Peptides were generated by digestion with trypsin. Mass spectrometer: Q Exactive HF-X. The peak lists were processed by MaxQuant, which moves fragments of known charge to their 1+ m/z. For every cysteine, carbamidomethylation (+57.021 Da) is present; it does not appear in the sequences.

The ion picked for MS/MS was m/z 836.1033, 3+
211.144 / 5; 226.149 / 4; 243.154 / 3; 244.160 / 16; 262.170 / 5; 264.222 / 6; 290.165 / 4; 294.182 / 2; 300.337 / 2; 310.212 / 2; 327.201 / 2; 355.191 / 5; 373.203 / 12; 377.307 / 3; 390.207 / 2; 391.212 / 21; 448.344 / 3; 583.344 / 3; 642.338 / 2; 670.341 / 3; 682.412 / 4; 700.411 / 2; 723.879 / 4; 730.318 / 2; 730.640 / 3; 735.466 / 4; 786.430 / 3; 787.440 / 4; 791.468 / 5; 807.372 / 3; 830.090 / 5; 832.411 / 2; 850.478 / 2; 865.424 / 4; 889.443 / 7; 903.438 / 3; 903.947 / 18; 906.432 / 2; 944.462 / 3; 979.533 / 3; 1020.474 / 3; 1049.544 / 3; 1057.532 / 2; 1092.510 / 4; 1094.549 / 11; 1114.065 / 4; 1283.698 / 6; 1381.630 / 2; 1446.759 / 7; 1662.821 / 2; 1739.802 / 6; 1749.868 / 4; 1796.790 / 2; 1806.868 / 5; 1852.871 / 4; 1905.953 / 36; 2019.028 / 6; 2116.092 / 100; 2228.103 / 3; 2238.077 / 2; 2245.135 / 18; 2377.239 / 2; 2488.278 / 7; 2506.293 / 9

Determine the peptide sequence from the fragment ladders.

The precursor, m/z 836.1033 with charge state 3+, has neutral mass 2505.288 Da.

y ladder from the C-terminus, baseline water + proton = 19.018:
y? 264.222: +245.204 = a gap, left open
y? 377.307: +113.085 = L/I
y? 448.344: +71.037 = A
y? 735.466: +287.122 = possibly M + R, or T + W
y? 850.478: +115.012 = D
y? 979.533: +129.055 = E
y? 1094.549: +115.016 = D
y? 1283.698: +189.149 = a gap, left open
y? 1446.759: +163.061 = Y
y? 1662.821: +216.062 = possibly D + T, or E + S
y? 1749.868: +87.047 = S
y? 1905.953: +156.085 = possibly R, or G + V
y? 2019.028: +113.075 = L/I
y? 2116.092: +97.064 = P
y? 2245.135: +129.043 = E
y? 2377.239: +132.104 = K(+4.03)
Delta mass, final y ion to intact peptide (MH+): 129.06 = E

From a start of one proton (1.007), the b ions read from the N-terminal end:
b? 262.170: +261.163 = a gap, left open
b? 391.212: +129.042 = E
b? 700.411: +309.199 = a gap, left open

Between the cleavages of b 700.411 and y 1905.953, by the precursor mass: 99.06 = V
Between the cleavages of b 700.411 and y 1749.868, by the precursor mass: 57.02 = G

These steps get as far as EK[Label:2H(4)]EPLVGS[gap 216.062]Y[gap 189.149]DED[gap 287.122]AL[gap 245.204], leaving the gaps open. Mass does not tell L from I, so L stands for either.

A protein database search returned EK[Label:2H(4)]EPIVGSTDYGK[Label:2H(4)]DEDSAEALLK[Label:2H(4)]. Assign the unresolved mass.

Gap 216.062 -> TD (216.075)
Gap 189.149 -> GK[Label:2H(4)] (189.142)
Gap 287.122 -> SAE (287.112)
Gap 245.204 -> LK[Label:2H(4)] (245.204)
Total: 2505.288 Da calculated, 2505.288 Da from the precursor.

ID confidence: 99%
Annotated peaks: internal-PI at 211.144, b2-18 at 244.160, b2 at 262.170, y2 at 264.222, internal-PIV at 310.212, b3-18 at 373.203, y3 at 377.307, b3 at 391.212, y4 at 448.344, b5-18 at 583.344, y12^2+ at 642.338, b6-18 at 682.412, b6 at 700.411, y13^2+ at 723.879, y7 at 735.466, parent-18^3+ at 830.090, y8 at 850.478, y17^2+ at 903.947, y18-18^2+ at 944.462, y9 at 979.533, y20-18^2+ at 1049.544, y10 at 1094.549, y21-18^2+ at 1114.065, y12 at 1283.698, y13 at 1446.759, y15 at 1662.821, y16 at 1749.868, y17 at 1806.868, y18 at 1905.953, y19 at 2019.028, y20 at 2116.092, y21-17 at 2228.103, y21 at 2245.135, y22 at 2377.239, parent at 2506.293